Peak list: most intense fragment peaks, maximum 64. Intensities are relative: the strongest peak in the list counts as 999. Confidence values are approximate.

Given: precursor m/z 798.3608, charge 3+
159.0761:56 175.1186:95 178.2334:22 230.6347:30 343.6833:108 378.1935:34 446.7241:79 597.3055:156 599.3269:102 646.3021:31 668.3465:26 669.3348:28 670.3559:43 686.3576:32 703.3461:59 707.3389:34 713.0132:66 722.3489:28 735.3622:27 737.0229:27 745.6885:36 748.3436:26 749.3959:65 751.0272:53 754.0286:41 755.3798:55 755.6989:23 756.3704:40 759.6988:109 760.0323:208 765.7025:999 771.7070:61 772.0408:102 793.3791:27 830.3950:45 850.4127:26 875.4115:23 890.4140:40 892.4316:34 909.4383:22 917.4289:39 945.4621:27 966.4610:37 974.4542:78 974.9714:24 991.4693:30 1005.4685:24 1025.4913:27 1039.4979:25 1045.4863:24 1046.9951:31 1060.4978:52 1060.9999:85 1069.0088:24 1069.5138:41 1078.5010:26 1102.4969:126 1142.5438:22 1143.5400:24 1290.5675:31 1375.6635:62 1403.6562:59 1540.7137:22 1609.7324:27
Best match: SASTNC(+57.02)LRPDTSLHS(+79.97)PERER (0.99)
Mods: carbamidomethylation on C6 and phosphorylation on S15 | Chemical formula: C92H154N33O38PS | Calculated mass: 2392.0591 Da | Precursor error: +0.6 ppm | Share of listed intensity explained: 58% | Cleavages seen: 9 of 19 | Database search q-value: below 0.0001 | Species: Mus musculus
Fragment ions:
- parent-98^3, 765.7025
- y10-98^2, 597.3055
- b10, 1102.4969
- y5^2, 343.6833
- y1, 175.1186
- b19-98^2, 1060.9999
- y7-98^2, 446.7241
- a13, 1375.6635
- y12-98^2, 703.3461
- b13, 1403.6562
- b2, 159.0761
- y6-98, 755.3798
- y18-98^2+i, 1069.5138
- b8, 890.4140
- y6-98^2, 378.1935
- y7-98, 892.4316
- y5, 686.3576
- b12, 1290.5675
- y3^2, 230.6347
- y5-17, 669.3348
- y17-98^2, 1025.4913
- b15-98, 1609.7324
- y5-18, 668.3465
- y18-98^2, 1069.0088
- y16-98^2, 974.9714
- b14, 1540.7137

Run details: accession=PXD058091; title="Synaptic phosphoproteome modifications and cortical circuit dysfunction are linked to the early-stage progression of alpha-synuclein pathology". Sample source (organism): Mus musculus. Sample details: strain: C57; material: sensorimotor cortex homogenate; treatment: monomeric alpha-synuclein (control); time: 3 months post-injection; extract: phosphopeptide enrichment (PolyMAC). The digestion used trypsin. Acquired on Orbitrap Fusion Lumos with HCD.